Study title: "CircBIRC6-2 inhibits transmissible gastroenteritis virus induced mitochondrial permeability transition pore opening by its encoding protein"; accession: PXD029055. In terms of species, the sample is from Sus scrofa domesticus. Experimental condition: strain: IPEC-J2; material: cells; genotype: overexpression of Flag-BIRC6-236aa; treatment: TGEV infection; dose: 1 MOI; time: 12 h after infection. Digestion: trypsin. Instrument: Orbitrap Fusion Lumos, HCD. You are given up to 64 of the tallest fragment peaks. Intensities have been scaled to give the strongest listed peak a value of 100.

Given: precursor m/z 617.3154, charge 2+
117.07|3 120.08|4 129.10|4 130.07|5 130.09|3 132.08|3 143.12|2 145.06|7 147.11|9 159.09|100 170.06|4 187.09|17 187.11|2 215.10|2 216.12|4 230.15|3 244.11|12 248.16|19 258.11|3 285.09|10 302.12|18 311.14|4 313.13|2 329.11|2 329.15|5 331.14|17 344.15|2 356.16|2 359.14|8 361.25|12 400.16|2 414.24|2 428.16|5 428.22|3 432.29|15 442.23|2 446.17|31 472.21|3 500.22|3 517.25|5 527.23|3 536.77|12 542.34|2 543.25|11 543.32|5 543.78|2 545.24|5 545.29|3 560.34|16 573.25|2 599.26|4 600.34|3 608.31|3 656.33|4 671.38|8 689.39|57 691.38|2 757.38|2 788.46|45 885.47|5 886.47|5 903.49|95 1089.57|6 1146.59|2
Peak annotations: 147.11: y1+, 248.16: y2+, 361.25: y3+, 432.29: y4+, 560.34: y5+, 689.39: y6+, 788.46: y7+, 903.49: y8+, 1089.57: y9+, 545.29: y9++, 1146.59: y10+, 145.06: b2+, 331.14: b3+, 446.17: b4+, 545.24: b5+, 129.10: y1-H2O+, 130.09: y1-NH3+, 230.15: y2-H2O+, 542.34: y5-H2O+, 543.32: y5-NH3+, 671.38: y6-H2O+, 885.47: y8-H2O+, 886.47: y8-NH3+, 536.77: y9-NH3++, 313.13: b3-H2O+, 428.16: b4-H2O+, 527.23: b5-H2O+, 117.07: a2+, 517.25: a5+, 608.31: prec-H2O++, 187.11: int. DV-CO, 215.10: int. DV, 216.12: int. GW-CO, 244.11: int. GW, 258.11: int. EQ, 302.12: int. WD, 311.14: int. EQA-H2O, 329.15: int. EQA, 344.15: int. DVE, 359.14: int. GWD, 414.24: int. QALT, 428.22: int. VEQA, 442.23: int. EQAL, 472.21: int. DVEQ, 159.09: imm(W)
Hits:
#1 SGWDVEQALTK [high]
Modified residues: none; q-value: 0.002; Neutral mass: 1232.616 Da